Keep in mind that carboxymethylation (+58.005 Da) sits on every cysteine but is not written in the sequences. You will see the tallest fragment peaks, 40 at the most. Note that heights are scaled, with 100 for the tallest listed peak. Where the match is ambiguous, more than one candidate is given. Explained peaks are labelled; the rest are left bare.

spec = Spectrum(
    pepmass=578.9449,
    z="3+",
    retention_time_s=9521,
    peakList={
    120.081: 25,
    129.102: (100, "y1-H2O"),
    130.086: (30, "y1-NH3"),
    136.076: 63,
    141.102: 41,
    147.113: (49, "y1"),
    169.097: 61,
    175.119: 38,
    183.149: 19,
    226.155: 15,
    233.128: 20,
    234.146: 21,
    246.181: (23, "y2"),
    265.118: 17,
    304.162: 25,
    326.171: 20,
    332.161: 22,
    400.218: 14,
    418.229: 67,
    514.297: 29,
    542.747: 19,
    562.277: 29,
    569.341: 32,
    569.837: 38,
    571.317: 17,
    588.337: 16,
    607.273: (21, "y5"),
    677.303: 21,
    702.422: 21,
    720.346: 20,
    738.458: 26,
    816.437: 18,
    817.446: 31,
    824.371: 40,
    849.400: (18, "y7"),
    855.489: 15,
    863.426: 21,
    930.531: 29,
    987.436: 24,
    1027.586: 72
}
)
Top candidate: QGLETDNKELACEVK
Confidence: 0.90
Chemical formula: C71H119N19O29S
Error: -0.8 ppm
Matched intensity: 20%
Residues whose order the peaks leave open: Q1-K8, E9-L10, A11-E13

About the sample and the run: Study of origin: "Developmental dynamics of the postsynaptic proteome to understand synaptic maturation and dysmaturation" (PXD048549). The study's record names Callithrix jacchus and Mus musculus. Sample conditions: health: normal; time: adult; extract: postsynaptic density fraction. Protease for the digest: trypsin. Which instrument and fragmentation? Q Exactive HF-X and HCD.